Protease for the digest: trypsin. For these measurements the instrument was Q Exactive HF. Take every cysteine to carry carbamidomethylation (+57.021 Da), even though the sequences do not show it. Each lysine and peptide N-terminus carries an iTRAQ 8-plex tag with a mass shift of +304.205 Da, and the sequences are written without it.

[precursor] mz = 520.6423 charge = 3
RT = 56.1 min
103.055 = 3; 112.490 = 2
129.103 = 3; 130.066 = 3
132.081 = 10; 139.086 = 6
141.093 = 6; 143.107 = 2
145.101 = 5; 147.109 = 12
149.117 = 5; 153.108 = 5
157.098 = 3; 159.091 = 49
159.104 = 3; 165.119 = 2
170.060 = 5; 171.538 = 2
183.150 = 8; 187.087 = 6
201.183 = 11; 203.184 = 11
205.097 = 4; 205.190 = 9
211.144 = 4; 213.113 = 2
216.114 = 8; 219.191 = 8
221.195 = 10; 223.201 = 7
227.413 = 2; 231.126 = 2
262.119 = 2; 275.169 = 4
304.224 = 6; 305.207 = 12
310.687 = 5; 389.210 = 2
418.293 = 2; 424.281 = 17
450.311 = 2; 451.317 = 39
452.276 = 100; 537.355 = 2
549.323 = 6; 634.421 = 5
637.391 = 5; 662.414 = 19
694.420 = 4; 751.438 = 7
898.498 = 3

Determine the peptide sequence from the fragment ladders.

Precursor: m/z 520.6423; charge: 3+; neutral mass: 1558.905 Da.

y ions, from the C-terminus, starting at water plus a proton (19.018):
y1 451.317: +432.299 = K(+304.21)
y2 637.391: +186.074 = W
y3 694.420: +57.029 = G
y4 751.438: +57.018 = G
y5 898.498: +147.060 = F
Mass difference, last y ion to MH+: 661.41 = a gap of unknown composition

b-ion series, N-terminus onward, starting at 1.007 (a proton):
b1 452.276: +451.269 = F with the terminal +304.21
b2 549.323: +97.047 = P
b3 662.414: +113.091 = L/I

The matching peptide is FPLFGGWK; 1558.912 Da is its calculated mass. Note that the steps do not separate L from I.

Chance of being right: 99%
Fragment matches: 451.317 y1 +K | 637.391 y2 +W | 694.420 y3 +G | 751.438 y4 +G | 898.498 y5 +F | 452.276 b1 +F | 549.323 b2 +P | 662.414 b3 +L | 310.687 y2-NH3 2+ | 424.281 a1 | 634.421 a3 | 183.150 internal PL-CO | 205.097 internal FG | 211.144 internal PL | 262.119 internal FGG | 159.091 immonium W